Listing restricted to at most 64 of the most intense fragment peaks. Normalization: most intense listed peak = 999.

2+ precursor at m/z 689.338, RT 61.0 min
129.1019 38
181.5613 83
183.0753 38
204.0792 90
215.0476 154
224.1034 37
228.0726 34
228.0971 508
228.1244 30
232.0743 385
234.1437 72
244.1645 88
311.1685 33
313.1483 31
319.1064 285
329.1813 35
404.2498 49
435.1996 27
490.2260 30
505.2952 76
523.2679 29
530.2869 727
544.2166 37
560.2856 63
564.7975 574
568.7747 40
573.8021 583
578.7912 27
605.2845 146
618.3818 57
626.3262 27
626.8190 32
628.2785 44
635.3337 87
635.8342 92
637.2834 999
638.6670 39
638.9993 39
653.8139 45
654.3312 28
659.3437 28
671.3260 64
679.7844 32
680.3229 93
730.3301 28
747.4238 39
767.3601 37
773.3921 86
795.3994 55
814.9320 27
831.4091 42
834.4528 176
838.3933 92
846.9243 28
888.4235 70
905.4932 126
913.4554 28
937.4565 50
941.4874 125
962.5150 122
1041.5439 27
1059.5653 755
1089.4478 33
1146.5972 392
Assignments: 234.14 y2 +SK | 404.25 y4 +GL | 505.30 y5 +T | 618.38 y6 +I | 747.42 y7 +E | 834.45 y8 +S | 905.49 y9 +A | 962.52 y10 +G | 1059.57 y11 +P | 530.29 y11²⁺ | 1146.60 y12 +S | 573.80 y12²⁺ | 653.81 y13²⁺ +C[+57.0215] | 232.07 b2 +AC[+57.0215] | 319.11 b3 +S | 544.22 b6 +PGA | 129.10 y1-H2O | 564.80 y12-H2O²⁺ | 204.08 a2 | 313.15 internal SPGA
Best candidate: AC[+57.0215]SPGASEITGLSK
Confidence in the match: firm
Competing matches: none close
Formula: C56H96N16O22S
Calculated mass: 1376.6606 Da
Share of listed intensity explained: 56%
Bonds covered: 11 of 13
Species: Mus musculus
Order not shown by the fragments: G11-L12, S13-K14

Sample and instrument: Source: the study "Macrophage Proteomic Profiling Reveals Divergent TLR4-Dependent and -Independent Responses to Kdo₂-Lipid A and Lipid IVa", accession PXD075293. Species: Mus musculus. The sample: strain: immortalized bone-marrow-derived macrophages (iBMDM); material: cells; genotype: wild type; treatment: Pam3CSK4 priming then transfected Kdo2-lipid A (double stimulation); time: 6 h priming then 24 h transfection. The proteins underwent trypsin digestion. The instrument in this experiment was LTQ Orbitrap Elite; ions were fragmented by HCD.